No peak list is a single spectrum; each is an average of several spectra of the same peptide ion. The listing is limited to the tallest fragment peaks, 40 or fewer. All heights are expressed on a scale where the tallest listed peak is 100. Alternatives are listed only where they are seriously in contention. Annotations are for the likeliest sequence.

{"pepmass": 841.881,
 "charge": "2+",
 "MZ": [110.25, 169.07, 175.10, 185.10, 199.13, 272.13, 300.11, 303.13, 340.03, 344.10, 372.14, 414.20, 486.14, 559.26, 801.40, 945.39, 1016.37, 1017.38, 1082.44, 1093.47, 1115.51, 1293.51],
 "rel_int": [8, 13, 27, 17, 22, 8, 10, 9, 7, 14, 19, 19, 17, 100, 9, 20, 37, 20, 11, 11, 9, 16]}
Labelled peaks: 559.26 = y4; 1293.51 = y11; 372.14 = b3-18; 486.14 = b4-18
What it could be: {"EFINVAM(+15.99)GMDPEWK": 0.45, "EFINVAMGM(+15.99)DPEWK": 0.15}
Localization is not certain.

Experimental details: Species sampled: Zea mays. The technique used to fragment the peptides was HCD. The fragment scans are low resolution (about ±0.5 m/z).